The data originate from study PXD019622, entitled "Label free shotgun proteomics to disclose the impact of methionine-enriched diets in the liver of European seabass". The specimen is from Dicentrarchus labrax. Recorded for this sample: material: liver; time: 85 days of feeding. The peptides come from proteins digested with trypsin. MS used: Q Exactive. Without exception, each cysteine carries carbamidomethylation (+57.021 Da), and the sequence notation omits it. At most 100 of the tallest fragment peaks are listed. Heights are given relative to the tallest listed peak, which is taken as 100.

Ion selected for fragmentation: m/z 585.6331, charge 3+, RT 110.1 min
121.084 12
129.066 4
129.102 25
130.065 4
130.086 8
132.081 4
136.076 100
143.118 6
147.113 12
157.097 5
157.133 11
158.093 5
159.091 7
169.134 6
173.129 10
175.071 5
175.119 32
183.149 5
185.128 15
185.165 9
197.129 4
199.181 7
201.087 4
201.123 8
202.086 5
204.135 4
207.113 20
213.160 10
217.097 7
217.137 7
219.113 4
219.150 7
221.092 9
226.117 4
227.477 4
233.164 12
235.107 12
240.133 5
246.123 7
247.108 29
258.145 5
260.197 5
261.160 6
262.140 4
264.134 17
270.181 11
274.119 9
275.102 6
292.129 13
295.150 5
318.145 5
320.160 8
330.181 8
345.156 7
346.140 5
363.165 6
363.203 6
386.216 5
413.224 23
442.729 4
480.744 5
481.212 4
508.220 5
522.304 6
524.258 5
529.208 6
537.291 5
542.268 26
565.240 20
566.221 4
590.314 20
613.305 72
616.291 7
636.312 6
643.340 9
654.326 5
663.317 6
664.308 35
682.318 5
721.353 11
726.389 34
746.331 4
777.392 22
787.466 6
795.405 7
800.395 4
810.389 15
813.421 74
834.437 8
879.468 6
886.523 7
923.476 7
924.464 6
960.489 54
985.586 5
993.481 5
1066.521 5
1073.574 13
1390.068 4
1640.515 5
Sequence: QYAYGVLFSLAETHR (0.99)
Mass error: -0.7 ppm; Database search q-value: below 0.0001; Taxon: Dicentrarchus labrax; Order taken from the database: Q1-Y2, Y4-V6, T13-H14
Fragment ions: 129.10 = GV-CO internal, 136.08 = Y immonium, 157.10 = GV internal, 157.13 = LA-CO internal, 158.09 = y1-NH3, 173.13 = SL-CO internal, 175.12 = y1, 185.13 = LA internal, 185.17 = VL-CO internal, 201.09 = AE internal, 201.12 = SL internal, 207.11 = YA-CO internal, 213.16 = VL internal, 221.09 = YG internal, 233.16 = LF-CO internal, 235.11 = YA internal, 261.16 = LF internal, 264.13 = a2, 270.18 = GVL internal, 274.12 = b2-H2O, 275.10 = b2-NH3, 292.13 = b2, 295.15 = y2-NH3, 320.16 = YGV internal, 345.16 = b3-H2O, 346.14 = b3-NH3, 363.17 = b3, 413.22 = y3, 480.74 = y8(2+), 508.22 = b4-H2O, 524.26 = y4-H2O, 537.29 = y9(2+), 542.27 = y4, 565.24 = b5-H2O, 566.22 = b5-NH3, 613.31 = y5, 654.33 = a6, 664.31 = b6-H2O, 682.32 = b6, 726.39 = y6, 777.39 = b7-H2O, 795.41 = b7, 813.42 = y7, 924.46 = b8-H2O, 960.49 = y8, 1073.57 = y9